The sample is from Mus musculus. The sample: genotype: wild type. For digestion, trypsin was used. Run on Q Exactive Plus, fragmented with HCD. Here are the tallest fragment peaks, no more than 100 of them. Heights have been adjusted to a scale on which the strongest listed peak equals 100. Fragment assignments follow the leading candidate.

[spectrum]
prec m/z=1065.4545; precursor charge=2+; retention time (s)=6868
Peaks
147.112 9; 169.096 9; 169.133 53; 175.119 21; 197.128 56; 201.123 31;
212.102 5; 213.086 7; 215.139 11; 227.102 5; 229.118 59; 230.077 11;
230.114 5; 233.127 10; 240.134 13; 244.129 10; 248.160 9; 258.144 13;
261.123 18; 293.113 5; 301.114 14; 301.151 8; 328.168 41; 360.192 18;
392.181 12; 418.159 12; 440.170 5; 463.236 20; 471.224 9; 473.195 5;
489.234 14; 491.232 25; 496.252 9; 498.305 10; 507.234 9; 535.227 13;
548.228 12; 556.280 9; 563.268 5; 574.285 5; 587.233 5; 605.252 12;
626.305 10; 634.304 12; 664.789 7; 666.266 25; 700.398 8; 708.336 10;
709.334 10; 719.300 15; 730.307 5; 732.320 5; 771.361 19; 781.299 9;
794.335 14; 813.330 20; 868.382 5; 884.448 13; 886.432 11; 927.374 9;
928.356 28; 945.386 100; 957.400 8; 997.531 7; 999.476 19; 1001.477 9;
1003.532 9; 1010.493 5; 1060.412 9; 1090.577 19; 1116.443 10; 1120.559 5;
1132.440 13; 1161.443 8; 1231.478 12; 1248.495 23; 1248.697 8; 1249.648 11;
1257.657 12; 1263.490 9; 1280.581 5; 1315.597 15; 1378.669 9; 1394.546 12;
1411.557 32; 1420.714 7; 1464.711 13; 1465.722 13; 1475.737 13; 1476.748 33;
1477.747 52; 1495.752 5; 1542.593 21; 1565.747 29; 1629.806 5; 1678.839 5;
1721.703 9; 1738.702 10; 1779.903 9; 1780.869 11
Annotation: 548.228 is y(4), 605.252 is y(5), 719.300 is y(6), 945.386 is y(8), 1060.412 is y(9), 1248.495 is y(11), 1411.557 is y(12), 1542.593 is y(13), 1738.702 is y(15), 229.118 is b(2), 392.181 is b(3), 489.234 is b(4), 927.374 is y(8)-H2O, 928.356 is y(8)-NH3, 1231.478 is y(11)-NH3, 1721.703 is y(15)-NH3, 471.224 is b(4)-H2O, 201.123 is a(2), 301.114 is int ENG, 328.168 is int PVM, 360.192 is int YPV, 440.170 is int NGHM, 473.195 is int GHMF, 491.232 is int YPVM, 535.227 is int PENGH, 666.266 is int PENGHM
Shortlist:
1. VEYPVMYSTDPENGHMFN (very strong, 99%)
PTMs: none | Formula: C94H132N22O31S2 | Calculated monoisotopic mass: 2128.8870 Da | Error: +3.5 ppm | Explained intensity: 38% | Bonds covered: 11 of 17 | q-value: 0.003 | Species: Mus musculus | Precursor neutral mass: 2128.894 Da